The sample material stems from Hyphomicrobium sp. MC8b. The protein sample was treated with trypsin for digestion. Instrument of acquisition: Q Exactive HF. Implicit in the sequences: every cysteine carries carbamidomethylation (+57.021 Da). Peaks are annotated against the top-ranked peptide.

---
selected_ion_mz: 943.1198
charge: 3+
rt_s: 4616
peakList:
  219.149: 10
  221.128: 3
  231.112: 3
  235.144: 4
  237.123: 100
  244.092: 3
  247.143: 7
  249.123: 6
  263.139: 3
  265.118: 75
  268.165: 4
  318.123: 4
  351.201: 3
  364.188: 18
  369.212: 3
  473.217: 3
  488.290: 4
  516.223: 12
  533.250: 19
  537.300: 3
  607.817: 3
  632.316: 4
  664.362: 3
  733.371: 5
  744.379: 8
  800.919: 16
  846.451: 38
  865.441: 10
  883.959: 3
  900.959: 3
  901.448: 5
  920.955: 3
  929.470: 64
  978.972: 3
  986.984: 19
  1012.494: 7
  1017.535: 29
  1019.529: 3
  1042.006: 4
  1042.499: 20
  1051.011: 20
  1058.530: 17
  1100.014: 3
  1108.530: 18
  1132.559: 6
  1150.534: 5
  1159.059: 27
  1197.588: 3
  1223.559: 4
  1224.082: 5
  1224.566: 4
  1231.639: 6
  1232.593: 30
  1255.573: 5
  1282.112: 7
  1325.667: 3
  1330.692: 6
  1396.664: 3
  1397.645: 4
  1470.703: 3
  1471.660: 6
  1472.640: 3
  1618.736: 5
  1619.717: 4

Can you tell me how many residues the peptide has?
Peptide length = 24 residues.

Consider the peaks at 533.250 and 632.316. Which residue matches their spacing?
Peak-to-peak difference 99.066; matches valine (V), residue mass 99.068.

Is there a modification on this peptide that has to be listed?
No modifications to list.

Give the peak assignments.
219.149 [int VF-CO]; 221.128 [int FT-CO]; 231.112 [int FT-H2O]; 235.144 [int YV-CO]; 237.123 [a2]; 244.092 [int DQ]; 247.143 [int VF]; 249.123 [int FT]; 263.139 [int YV]; 265.118 [b2]; 318.123 [y2-NH3]; 364.188 [b3]; 516.223 [y4-NH3]; 533.250 [y4]; 607.817 [y10 2+]; 632.316 [y5]; 664.362 [y11 2+]; 733.371 [y6]; 744.379 [y12 2+]; 800.919 [y13 2+]; 846.451 [y7]; 865.441 [y14 2+]; 900.959 [y15 2+]; 920.955 [y16-NH3 2+]; 929.470 [y16 2+]; 986.984 [y17 2+]; 1042.006 [y18-H2O 2+]; 1042.499 [y18-NH3 2+]; 1051.011 [y18 2+]; 1058.530 [y9]; 1100.014 [y19-NH3 2+]; 1108.530 [y19 2+]; 1150.534 [y20-NH3 2+]; 1159.059 [y20 2+]; 1224.082 [y21-NH3 2+]; 1232.593 [y21 2+]; 1282.112 [y22 2+]

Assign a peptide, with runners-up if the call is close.
TYVFTDQDGAELCLRPDITVPTCR
Est. probability: 99%

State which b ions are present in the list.
b2 and b3.